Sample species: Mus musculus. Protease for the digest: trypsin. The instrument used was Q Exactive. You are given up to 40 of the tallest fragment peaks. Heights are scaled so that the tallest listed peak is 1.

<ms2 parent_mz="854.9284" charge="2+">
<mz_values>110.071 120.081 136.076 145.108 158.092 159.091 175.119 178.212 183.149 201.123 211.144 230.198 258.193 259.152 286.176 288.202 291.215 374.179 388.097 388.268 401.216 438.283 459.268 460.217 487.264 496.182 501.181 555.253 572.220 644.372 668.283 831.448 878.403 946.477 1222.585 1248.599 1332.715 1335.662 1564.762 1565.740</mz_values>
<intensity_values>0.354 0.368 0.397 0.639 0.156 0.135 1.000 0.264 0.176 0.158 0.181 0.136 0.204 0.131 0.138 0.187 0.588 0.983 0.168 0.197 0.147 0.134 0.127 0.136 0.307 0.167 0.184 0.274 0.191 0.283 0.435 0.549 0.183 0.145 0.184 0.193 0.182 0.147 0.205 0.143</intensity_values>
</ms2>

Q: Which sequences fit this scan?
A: [+144.1021]-NDIFEDAAILC[+57.0215]QR
Confidence: secure, 99%

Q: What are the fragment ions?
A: 175.119 (y1), 374.179 (b2), 145.108 (tag ion), 831.448 (y7), 120.081 (Imm-F), 487.264 (b3), 1222.585 (y10), 878.403 (b6), 158.092 (y1-NH3), 1335.662 (y11), 946.477 (y8), 259.152 (b1), 459.268 (a3)

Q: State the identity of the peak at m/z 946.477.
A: What appears at m/z 946.477 is y8, namely the last 8 residues (DAAILCQR), charge 1+.